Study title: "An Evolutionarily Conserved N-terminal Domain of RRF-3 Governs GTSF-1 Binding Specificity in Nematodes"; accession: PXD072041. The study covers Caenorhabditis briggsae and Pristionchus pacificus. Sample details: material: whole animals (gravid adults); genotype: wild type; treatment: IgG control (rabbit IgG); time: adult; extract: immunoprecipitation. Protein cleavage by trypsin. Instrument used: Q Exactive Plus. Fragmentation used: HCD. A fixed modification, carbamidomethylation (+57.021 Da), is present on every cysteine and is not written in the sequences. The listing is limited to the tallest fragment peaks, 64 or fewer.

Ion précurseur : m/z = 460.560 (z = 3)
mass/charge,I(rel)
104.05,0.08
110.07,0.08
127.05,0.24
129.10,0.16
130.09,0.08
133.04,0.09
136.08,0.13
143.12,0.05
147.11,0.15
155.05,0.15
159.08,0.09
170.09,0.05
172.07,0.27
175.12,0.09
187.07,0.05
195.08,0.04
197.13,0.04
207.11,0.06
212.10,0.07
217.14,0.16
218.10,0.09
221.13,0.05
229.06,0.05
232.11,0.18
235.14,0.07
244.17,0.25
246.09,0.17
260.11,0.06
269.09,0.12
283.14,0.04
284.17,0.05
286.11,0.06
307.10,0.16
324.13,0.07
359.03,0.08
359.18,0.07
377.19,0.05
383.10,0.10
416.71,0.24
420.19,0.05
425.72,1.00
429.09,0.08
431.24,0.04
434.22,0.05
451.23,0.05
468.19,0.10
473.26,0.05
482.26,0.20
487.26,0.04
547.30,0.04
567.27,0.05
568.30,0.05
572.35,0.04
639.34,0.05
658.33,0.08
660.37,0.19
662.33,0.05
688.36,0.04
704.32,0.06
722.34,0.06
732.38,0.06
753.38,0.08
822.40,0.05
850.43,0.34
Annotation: y1 +K = 147.11, y2 +H = 284.17, y3 +F = 431.24, y4 +H = 568.30, y5 +A = 639.34, y6 +N = 753.38, y6(2+) = 377.19, y7 +P = 850.43, y7(2+) = 425.72, y8(2+) +I = 482.26, b2 +GN = 172.07, b3 +N = 286.11, y1-H2O = 129.10, y1-NH3 = 130.09, b2-NH3 = 155.05, b3-NH3 = 269.09, internal-PN = 212.10, internal-NM-CO = 218.10, internal-NM = 246.09, internal-PNA = 283.14, internal-NMI = 359.18, internal-PNAHF = 567.27, internal-PNAHFH = 704.32, imm M = 104.05, imm H = 110.07
Putative IDs:
* GNNMIPNAHFHK, 0.99
Modifications: none | Molecular formula: C60H90N20O16S | Calculated mass: 1378.6564 Da | Intensity explained: 51% | Backbone bonds with an ion: 10 of 11 | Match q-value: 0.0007 | Organism: Pristionchus pacificus | Residues the ladder does not order: G1-N2